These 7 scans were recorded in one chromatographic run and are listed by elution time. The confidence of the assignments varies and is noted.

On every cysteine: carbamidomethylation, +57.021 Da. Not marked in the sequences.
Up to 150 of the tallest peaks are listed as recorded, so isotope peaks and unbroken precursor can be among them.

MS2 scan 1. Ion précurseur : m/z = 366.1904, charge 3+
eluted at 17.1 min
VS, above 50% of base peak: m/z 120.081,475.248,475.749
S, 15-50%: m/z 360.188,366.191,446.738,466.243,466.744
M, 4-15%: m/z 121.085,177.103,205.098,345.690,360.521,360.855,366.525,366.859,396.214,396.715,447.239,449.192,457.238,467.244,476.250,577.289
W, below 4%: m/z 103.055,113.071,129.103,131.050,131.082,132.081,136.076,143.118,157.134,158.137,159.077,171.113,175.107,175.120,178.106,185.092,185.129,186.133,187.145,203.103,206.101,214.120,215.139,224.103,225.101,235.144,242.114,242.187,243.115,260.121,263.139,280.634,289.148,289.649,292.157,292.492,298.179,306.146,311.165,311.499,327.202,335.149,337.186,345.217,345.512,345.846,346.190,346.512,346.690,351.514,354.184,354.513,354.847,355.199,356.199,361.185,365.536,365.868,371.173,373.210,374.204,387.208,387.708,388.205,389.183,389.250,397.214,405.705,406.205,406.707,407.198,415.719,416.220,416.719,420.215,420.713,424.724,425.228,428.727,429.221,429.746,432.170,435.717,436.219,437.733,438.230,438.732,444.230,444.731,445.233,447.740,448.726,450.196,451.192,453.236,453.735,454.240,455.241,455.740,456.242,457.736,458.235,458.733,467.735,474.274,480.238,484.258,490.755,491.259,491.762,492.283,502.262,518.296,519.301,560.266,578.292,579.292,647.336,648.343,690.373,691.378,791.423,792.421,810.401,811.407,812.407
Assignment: FGTTLKNCR - 99%
Calculated mass: 1095.5495 Da; Order not fixed by the main ion series: none
Assignments: y8++ 475.248, imm F 120.081, y8++ 13C 475.749, y8-H2O++ 466.243, y7++ 446.738, precursor+++ 366.191, y8-H2O++ 13C 466.744, precursor-H2O+++ 360.188, precursor+++ 13C 366.525, y8++ 13C2 476.250, precursor-H2O+++ 13C 360.521, y7++ 13C 447.239, y6++ 396.214, y3+ 449.192, y4+ 577.289, b2+ 205.098, imm F 13C 121.085, y5++ 345.690, precursor-H2O+++ 13C2 360.855, y6++ 13C 396.715, y8-H2O++ 13C2 467.244, precursor+++ 13C2 366.859, a2+ 177.103, y7++ 13C2 447.740, y5+ 690.373, y4++ 289.148, y7-H2O++ 437.733, y3+ 13C 450.196, y6-H2O++ 387.208, y4+ 13C 578.292, y5++ 13C 346.190, y2+ 335.149, y6+ 791.423, y6++ 13C2 397.214, y5+ 13C 691.378, internal TL-CO 187.145, internal GT 159.077, internal TT 203.103, b4-H2O+ 389.183, y6-H2O++ 13C 387.708, internal GTTL 373.210, b2+ 13C 206.101, b3+ 306.146, internal LK 242.187, y4++ 13C 289.649, y4-NH3++ 280.634, y1+ 175.120, internal GT-CO 131.082, y6+ 13C 792.421, a2+ 13C 178.106, b4+ 407.198, internal TT-H2O 185.092, internal TT-CO 175.107, y3-NH3+ 432.170, precursor-H2O+++ 13C3 361.185, b5-H2O+ 502.262, internal TL 215.139, y5++ 13C2 346.690, y3++ 225.101, y4+ 13C2 579.292, y4-NH3+ 560.266

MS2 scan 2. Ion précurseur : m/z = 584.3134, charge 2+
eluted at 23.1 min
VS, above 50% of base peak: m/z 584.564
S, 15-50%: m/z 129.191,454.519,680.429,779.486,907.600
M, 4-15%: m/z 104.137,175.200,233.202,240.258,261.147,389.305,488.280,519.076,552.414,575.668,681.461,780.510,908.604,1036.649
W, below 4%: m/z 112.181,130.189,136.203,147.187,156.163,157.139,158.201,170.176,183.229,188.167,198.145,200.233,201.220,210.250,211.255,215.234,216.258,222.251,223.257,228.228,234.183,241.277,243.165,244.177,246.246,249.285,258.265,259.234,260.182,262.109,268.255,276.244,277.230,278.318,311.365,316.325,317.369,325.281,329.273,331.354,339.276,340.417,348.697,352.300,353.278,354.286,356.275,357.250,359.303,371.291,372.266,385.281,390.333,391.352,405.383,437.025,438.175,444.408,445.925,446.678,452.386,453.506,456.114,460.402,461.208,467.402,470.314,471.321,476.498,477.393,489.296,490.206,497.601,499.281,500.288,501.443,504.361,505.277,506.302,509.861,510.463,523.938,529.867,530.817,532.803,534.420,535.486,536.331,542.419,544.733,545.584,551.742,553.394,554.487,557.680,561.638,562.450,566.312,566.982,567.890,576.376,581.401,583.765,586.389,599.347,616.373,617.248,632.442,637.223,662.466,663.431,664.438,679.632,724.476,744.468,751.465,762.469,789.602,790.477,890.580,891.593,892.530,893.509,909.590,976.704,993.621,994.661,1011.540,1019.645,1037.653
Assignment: MEKVQYLTR - 60%
Assignments: none made

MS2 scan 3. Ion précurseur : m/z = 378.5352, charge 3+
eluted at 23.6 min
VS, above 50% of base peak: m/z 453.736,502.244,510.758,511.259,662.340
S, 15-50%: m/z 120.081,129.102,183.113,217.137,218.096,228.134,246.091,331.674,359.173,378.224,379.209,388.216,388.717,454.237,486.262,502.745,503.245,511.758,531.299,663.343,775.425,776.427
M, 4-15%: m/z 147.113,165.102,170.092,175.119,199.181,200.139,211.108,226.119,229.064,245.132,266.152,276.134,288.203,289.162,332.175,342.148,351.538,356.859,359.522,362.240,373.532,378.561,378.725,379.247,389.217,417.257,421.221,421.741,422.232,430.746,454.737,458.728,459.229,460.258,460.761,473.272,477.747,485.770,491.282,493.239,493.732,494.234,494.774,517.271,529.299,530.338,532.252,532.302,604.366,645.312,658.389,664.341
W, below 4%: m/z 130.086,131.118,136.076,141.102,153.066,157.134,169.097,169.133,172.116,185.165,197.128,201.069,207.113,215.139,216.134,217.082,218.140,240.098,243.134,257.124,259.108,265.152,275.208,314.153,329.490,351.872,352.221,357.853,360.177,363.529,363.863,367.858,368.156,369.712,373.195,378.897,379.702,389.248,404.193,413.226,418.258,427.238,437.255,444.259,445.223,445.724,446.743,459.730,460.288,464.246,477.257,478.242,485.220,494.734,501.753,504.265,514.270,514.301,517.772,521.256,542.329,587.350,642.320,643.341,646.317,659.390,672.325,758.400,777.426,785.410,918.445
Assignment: LNMLMNKNR - 99%
Calculated mass: 1132.5845 Da; Order not fixed by the main ion series: none
Assignments: y8++ 510.758, y8-NH3++ 502.244, y7++ 453.736, y5+ 662.340, y8++ 13C 511.259, y8-NH3++ 13C 502.745, y6+ 775.425, y6++ 388.216, y4+ 531.299, y7++ 13C 454.237, y5++ 331.674, internal ML-CO 217.137, y8++ 13C2 511.758, internal NM 246.091, y5+ 13C 663.343, internal NM-CO 218.096, y8-NH3++ 13C2 503.245, y6++ 13C 388.717, b2+ 228.134, y6+ 13C 776.427, b3+ 359.173, y1+ 175.119, internal ML 245.132, y3+ 417.257, y7++ 13C2 454.737, y2+ 289.162, b2-NH3+ 211.108, y4+ 13C 532.302, y5++ 13C 332.175, b3-NH3+ 342.148, y4++ 266.152, y5-NH3+ 645.312, a2+ 200.139, y5+ 13C2 664.341, y6++ 13C2 389.217, y6-NH3+ 758.400, y7-NH3++ 445.223, b3+ 13C 360.177, y4-NH3+ 514.270, y6+ 13C2 777.426, y7-NH3++ 13C 445.724, y5-NH3+ 13C 646.317, y3+ 13C 418.258, internal ML-CO 13C 218.140

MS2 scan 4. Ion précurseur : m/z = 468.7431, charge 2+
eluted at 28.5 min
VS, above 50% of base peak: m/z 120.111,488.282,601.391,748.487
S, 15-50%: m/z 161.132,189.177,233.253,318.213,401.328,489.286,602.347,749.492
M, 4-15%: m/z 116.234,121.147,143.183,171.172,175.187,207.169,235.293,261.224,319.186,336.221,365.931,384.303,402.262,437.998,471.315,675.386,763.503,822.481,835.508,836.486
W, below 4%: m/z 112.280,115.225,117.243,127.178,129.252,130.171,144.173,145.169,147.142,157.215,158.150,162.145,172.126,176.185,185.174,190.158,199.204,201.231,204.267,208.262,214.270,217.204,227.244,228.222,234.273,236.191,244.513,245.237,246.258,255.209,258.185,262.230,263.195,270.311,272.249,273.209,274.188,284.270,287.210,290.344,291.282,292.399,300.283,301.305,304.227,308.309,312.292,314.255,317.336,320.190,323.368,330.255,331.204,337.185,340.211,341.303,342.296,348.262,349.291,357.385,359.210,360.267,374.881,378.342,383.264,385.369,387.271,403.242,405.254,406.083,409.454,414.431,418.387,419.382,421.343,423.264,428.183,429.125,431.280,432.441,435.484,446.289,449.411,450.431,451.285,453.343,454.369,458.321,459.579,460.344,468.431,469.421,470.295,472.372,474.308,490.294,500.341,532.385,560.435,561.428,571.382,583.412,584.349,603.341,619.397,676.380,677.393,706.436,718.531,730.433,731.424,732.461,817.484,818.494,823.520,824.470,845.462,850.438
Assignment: TSFLSPER - 60%
Assignments: none made

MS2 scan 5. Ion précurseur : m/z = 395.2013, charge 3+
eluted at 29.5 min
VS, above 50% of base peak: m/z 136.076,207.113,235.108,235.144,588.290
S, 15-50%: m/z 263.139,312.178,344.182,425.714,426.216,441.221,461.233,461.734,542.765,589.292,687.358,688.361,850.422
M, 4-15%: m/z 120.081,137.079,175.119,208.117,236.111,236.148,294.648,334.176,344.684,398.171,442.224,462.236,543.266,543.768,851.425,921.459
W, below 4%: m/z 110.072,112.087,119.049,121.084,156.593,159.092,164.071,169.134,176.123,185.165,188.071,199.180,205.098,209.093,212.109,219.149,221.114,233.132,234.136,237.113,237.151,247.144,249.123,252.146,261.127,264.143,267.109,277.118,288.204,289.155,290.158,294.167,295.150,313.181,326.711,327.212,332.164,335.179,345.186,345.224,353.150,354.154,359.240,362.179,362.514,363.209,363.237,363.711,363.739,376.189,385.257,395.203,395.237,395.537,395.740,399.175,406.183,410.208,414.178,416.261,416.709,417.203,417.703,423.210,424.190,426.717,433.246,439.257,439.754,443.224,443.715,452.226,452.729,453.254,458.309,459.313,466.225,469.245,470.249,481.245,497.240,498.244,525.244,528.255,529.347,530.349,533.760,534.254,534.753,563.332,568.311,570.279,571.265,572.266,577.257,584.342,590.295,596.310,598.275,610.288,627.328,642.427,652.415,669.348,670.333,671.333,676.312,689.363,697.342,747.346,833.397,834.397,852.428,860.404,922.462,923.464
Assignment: VYAYVFEHR - 99%
Calculated mass: 1182.5822 Da; Order not fixed by the main ion series: none
Assignments: imm Y 136.076, y4+ 588.290, a2+ 235.144, internal YA 235.108, internal YA-CO 207.113, y5+ 687.358, y7++ 461.233, y6++ 425.714, y4+ 13C 589.292, y2+ 312.178, y7++ 13C 461.734, y5++ 344.182, y3+ 441.221, y6+ 850.422, b2+ 263.139, y5+ 13C 688.361, y8++ 542.765, y6++ 13C 426.216, y8++ 13C 543.266, internal YAY 398.171, b3+ 334.176, y6+ 13C 851.425, a2+ 13C 236.148, y1+ 175.119, y5++ 13C 344.684, imm Y 13C 137.079, y4++ 294.648, internal YA 13C 236.111, internal YA-CO 13C 208.117, imm F 120.081, y7+ 921.459, y7++ 13C2 462.236, y3+ 13C 442.224, y8++ 13C2 543.768, a4+ 469.245, y4+ 13C2 590.295, internal YAY 13C 399.175, y4++ 13C 295.150, y6++ 13C2 426.717, y7+ 13C 922.462, y2+ 13C 313.181, y5+ 13C2 689.363, b4+ 497.240, b3+ 13C 335.179, b2+ 13C 264.143, internal VF-CO 219.149, y6+ 13C2 852.428, y3-H2O+ 423.210, precursor+++ 395.203, y4-NH3+ 571.265, y7-H2O++ 452.226, y5++ 13C2 345.186, internal VF 247.144, y8+++ 362.179, y8-NH3++ 534.254, y4-H2O+ 570.279, y5-NH3+ 670.333, y6-NH3++ 417.203, a4+ 13C 470.249, y2++ 156.593, b4+ 13C 498.244, internal AYVF 481.245, y2-H2O+ 294.167, y8+++ 13C 362.514, y7-H2O++ 13C 452.729, y5-H2O+ 669.348, internal FE 277.118, y8-H2O++ 533.760, internal YVF 410.208, y3-NH3+ 424.190, y8-NH3++ 13C 534.753, y7+ 13C2 923.464, y1+ 13C 176.123, internal FE-CO 249.123, y6-NH3+ 833.397, y3-H2O++ 212.109, y6-H2O++ 416.709, imm H 110.072, a2+ 13C2 237.151, imm F 13C 121.084, y4-NH3+ 13C 572.266, precursor+++ 13C 395.537, imm R-NH3 112.087, b5+ 596.310, y3+ 13C2 443.224, internal FEH 414.178, y5-NH3+ 13C 671.333, y6-NH3++ 13C 417.703, y3++ 221.114, internal YA 13C2 237.113, internal EH 267.109, a5+ 568.311, internal VFE 376.189, y6-NH3+ 13C 834.397

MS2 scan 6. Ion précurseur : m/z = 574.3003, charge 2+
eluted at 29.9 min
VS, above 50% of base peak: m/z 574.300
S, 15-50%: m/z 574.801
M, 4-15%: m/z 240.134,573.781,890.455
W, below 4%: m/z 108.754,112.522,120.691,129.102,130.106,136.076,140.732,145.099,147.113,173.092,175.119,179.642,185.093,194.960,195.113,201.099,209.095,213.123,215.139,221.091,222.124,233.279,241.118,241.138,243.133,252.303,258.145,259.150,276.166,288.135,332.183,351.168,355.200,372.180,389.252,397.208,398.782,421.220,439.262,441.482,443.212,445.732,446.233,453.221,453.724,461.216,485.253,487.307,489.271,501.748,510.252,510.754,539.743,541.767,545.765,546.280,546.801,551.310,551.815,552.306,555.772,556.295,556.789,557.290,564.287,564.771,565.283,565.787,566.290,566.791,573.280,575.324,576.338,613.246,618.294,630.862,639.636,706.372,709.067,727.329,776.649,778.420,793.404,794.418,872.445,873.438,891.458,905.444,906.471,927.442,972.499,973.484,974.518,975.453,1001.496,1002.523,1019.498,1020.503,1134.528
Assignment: KEPSMWLTR - 99%
Calculated mass: 1146.5856 Da; Order not fixed by the main ion series: M5-W6
Assignments: precursor++ 574.300, precursor++ 13C 574.801, y7+ 890.455, b2-H2O+ 240.134, y7+ 13C 891.458, precursor-NH3++ 565.787, y7++ 445.732, y8+ 1019.498, precursor-NH3++ 13C 566.290, b2+ 258.145, y8+ 13C 1020.503, y7++ 13C 446.233, y8++ 510.252, y1+ 175.119, y3+ 389.252, b2-NH3+ 241.118, y6+ 793.404, b2-H2O+ 13C 241.138, y2+ 276.166, y8++ 13C 510.754, y5+ 706.372, precursor-NH3++ 13C2 566.791, b3+ 355.200, internal PS 185.093, b8+ 973.484, y8-H2O+ 1001.496, internal LT 215.139, y6++ 397.208, b2+ 13C 259.150

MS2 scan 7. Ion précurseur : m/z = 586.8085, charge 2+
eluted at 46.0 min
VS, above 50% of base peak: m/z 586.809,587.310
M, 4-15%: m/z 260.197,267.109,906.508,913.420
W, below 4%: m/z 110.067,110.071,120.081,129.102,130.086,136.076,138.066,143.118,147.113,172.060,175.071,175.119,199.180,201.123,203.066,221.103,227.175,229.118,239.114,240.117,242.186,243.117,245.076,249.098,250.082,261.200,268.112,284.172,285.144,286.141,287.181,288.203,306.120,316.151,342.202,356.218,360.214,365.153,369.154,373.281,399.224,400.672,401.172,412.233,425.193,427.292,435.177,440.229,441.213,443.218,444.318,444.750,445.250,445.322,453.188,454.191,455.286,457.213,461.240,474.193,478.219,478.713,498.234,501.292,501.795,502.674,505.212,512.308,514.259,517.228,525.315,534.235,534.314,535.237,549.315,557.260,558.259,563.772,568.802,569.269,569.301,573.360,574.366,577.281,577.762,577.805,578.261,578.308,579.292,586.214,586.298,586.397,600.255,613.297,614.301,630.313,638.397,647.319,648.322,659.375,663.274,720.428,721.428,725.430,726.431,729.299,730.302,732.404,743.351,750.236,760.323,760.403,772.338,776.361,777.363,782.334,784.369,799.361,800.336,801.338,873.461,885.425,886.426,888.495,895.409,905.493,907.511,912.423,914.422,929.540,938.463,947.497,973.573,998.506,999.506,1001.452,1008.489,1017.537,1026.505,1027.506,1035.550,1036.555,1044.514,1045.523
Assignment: HEWFEAILK - 99%
Calculated mass: 1171.6026 Da; Order not fixed by the main ion series: none
Assignments: precursor++ 586.809, precursor++ 13C 587.310, b2+ 267.109, y7+ 906.508, b7+ 913.420, y2+ 260.197, b6+ 800.336, y1+ 147.113, y8+ 1035.550, imm H 110.071, b8+ 1026.505, y7+ 13C 907.511, b7+ 13C 914.422, y1-H2O+ 129.102, y8+ 13C 1036.555, precursor-H2O++ 577.805, y6+ 720.428, b6+ 13C 801.338, precursor-H2O++ 13C 578.308, a2+ 239.114, y4+ 444.318, b5+ 729.299, b8+ 13C 1027.506, b2-H2O+ 249.098, b3+ 453.188, y1-NH3+ 130.086, b6++ 400.672, y2-H2O+ 242.186, a7+ 885.425, y3+ 373.281, b7++ 457.213, y5+ 573.360, b4+ 600.255, y6+ 13C 721.428, y7-H2O+ 888.495, b3-H2O+ 435.177, b2+ 13C 268.112, internal IL 227.175, y2+ 13C 261.200, internal IL-CO 199.180, a8+ 998.506, internal WFEA 534.235, b5+ 13C 730.302, b7-H2O+ 895.409, b5++ 365.153, imm F 120.081, b6++ 13C 401.172, y7-H2O++ 444.750, internal FEAI 461.240, y4+ 13C 445.322, b8-H2O+ 1008.489, y8-H2O+ 1017.537, b3+ 13C 454.191, internal WFEA 13C 535.237, a6+ 772.338, y4-NH3+ 427.292, y7-H2O++ 13C 445.250, a2+ 13C 240.117, a7+ 13C 886.426, a8+ 13C 999.506, a3+ 425.193, y5+ 13C 574.366, y5++ 287.181

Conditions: Conditions of this sample: run type: standard. The spectra were recorded with HCD fragmentation. Material: synthetic peptides.